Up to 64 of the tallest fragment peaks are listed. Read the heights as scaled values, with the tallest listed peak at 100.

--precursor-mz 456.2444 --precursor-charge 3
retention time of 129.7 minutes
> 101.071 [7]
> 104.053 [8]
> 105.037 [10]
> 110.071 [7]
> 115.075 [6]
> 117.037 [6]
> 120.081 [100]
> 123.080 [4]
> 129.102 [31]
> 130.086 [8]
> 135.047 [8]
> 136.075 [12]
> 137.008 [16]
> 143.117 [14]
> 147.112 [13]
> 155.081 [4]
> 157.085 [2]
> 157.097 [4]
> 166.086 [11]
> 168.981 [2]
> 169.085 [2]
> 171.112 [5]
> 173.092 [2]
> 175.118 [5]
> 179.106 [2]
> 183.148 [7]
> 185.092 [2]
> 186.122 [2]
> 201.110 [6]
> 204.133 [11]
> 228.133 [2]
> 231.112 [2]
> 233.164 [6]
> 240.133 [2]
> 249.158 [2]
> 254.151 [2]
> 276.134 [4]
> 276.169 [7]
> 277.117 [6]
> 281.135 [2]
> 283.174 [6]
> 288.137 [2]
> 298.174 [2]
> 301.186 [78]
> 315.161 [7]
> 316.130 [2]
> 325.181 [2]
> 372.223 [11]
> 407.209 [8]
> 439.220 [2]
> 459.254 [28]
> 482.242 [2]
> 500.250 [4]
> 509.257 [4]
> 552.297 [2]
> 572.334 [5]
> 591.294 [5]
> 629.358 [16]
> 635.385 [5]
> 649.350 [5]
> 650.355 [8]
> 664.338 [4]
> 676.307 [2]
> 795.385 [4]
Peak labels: 147.112 [y1], 204.133 [y2], 301.186 [y3], 372.223 [y4], 459.254 [y5], 572.334 [y6], 629.358 [y7], 276.169 [b2], 407.209 [b3], 591.294 [b5], 795.385 [b7], 129.102 [y1-H2O], 130.086 [y1-NH3], 186.122 [y2-H2O], 283.174 [y3-H2O], 143.117 [int GL-CO], 155.081 [int PG], 157.097 [int PS-CO], 171.112 [int GL], 185.092 [int PS], 316.130 [int MPS], 104.053 [imm. M], 120.081 [imm. F]
Top hit: FKMPSFGLSAPGK
Posterior probability: 0.99
PTMs: none | Formula: C64H99N15O16S | Error: -0.1 ppm | Explained intensity: 66% | Order not fixed by the main ion series: F1-K2, P4-S5

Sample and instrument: Organisms in this study: Macaca mulatta and Rattus norvegicus. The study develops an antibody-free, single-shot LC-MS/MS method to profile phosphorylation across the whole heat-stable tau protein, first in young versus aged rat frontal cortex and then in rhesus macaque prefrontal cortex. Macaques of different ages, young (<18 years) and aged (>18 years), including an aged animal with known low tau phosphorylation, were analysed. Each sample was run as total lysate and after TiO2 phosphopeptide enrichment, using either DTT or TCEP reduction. Sample conditions: material: dorsolateral prefrontal cortex; time: 25.3 years of age; age group: aged; extract: heat-stable fraction, total lysate (unenriched). Peptides were produced with trypsin as the protease. Acquired on Q Exactive.